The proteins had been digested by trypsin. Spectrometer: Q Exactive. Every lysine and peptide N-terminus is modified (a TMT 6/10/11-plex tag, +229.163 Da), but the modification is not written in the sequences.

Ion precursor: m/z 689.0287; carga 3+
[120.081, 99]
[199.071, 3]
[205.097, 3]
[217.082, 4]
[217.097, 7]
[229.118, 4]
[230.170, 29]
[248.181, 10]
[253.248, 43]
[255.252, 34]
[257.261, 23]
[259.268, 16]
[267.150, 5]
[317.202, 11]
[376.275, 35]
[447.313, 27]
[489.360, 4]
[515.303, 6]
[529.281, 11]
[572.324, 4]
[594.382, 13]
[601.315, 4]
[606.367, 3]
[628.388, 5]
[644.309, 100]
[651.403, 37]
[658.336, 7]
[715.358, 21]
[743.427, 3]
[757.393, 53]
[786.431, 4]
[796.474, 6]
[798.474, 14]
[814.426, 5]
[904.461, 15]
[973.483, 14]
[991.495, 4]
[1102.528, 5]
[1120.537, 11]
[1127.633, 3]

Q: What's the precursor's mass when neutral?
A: Applying (m/z − 1.00728) × 3 yields 2064.064 Da.

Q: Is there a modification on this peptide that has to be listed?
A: Negative.

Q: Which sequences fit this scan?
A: SPDDIFSEFFGFAK
Match probability: 99%
Alternatives: -

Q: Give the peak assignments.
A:
120.081  F immonium
199.071  internal SE-H2O
205.097  internal FG
217.082  internal SE
229.118  internal DI
230.170  whole tag
317.202  b1
376.275  y1
447.313  y2
529.281  b3
594.382  y3
644.309  b4
651.403  y4
757.393  b5
798.474  y5
904.461  b6
973.483  b7-H2O
991.495  b7
1102.528  b8-H2O
1120.537  b8

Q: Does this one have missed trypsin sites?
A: There are none.

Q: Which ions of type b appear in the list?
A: b1, b3, b4, b5, b6, b7 and b8.

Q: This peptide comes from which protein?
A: J domain-containing protein (KIW84_076706, A0A9D5A1I4, Pisum sativum), residues 103 to 116.